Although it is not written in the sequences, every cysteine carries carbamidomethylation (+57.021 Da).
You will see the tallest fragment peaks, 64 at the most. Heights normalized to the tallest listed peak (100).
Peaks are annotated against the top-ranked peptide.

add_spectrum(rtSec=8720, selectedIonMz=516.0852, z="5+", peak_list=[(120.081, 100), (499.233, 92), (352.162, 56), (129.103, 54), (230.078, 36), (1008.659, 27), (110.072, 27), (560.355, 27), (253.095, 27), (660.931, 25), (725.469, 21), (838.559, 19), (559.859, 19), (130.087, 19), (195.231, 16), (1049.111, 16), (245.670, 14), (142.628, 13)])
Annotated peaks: 120.081 is F immonium | 499.233 is b4+ | 352.162 is b3+ | 129.103 is y1-H2O+ | 230.078 is int(ND) | 1008.659 is y9+ | 110.072 is H immonium | 560.355 is y10-NH3++ | 253.095 is b2+ | 660.931 is y12++ | 725.469 is y6+ | 838.559 is y7+ | 559.859 is y10-H2O++ | 130.087 is y1-NH3+
Matches:
1) DHVFPVNDGFQALQGIIHSILKK	probable
Formula: C119H186N32O32; Theoretical neutral mass: 2575.3911 Da; Error: -0.6 ppm; Cleavages seen: 7 of 22; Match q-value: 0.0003; Protein match: Anthrax toxin receptor 1 (ANTXR1, Q9H6X2); Location: 196-218; Order not shown by the fragments: D1-H2, P5-Q11, A12-Q14, G15-I16, H18-K23

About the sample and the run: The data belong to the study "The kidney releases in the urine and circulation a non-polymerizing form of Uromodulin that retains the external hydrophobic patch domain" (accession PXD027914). Species of origin: Homo sapiens. Conditions of this sample: material: urine; method: Orbitrap Exploris 480, FAIMS 3 compensation voltages, 180 min gradient. Proteolysis: trypsin. Ion dissociation was performed by HCD.